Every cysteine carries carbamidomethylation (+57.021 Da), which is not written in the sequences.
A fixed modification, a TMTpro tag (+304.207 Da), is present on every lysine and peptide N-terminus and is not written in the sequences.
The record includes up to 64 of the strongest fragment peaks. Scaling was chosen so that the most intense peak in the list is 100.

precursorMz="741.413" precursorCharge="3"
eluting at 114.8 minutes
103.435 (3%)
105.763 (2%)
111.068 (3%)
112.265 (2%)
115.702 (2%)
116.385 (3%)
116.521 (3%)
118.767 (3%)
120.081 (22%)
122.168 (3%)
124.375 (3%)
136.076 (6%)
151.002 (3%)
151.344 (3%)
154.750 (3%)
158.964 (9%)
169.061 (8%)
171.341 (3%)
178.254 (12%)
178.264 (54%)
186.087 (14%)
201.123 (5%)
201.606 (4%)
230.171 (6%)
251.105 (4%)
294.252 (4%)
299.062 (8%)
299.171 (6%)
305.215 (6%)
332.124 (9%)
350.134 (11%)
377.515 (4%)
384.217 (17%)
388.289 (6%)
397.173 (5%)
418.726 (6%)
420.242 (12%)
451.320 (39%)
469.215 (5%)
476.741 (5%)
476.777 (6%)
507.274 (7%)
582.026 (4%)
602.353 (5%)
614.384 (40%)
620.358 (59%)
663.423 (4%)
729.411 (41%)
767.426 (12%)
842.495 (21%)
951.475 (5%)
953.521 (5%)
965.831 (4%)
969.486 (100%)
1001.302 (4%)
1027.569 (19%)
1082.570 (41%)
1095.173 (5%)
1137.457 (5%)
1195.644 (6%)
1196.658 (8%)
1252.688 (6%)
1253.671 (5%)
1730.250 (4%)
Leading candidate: DSIFSN[Deamidated]LIGQLDYK (very high)
Modified residues: deamidation on N6 | Calculated mass: 2221.2127 Da | Share of listed intensity explained: 67% | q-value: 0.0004 | From protein: Trifunctional enzyme subunit alpha, mitochondrial (Hadha, Q8BMS1) | Taxon: Mus musculus | Measured neutral mass: 2221.217 Da
Peak labels: 120.081: Imm-F, 136.076: Imm-Y, 186.087: int GQ, 201.123: int SI, 299.171: int IGQ, 305.215: whole tag, 332.124: int FSN[Deamidated]-H2O, 350.134: int FSN[Deamidated], 420.242: b1, 451.320: y1, 476.777: y5-H2O^2, 507.274: b2, 602.353: b3-H2O, 614.384: y2, 620.358: b3, 729.411: y3, 767.426: b4, 842.495: y4, 951.475: b6-H2O, 953.521: y5-NH3, 969.486: b6, 1027.569: y6, 1082.570: b7, 1195.644: b8

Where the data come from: Source species: Mus musculus. Recorded for this sample: material: heart. The proteins were cleaved with trypsin. Setup: Orbitrap Fusion Lumos, HCD.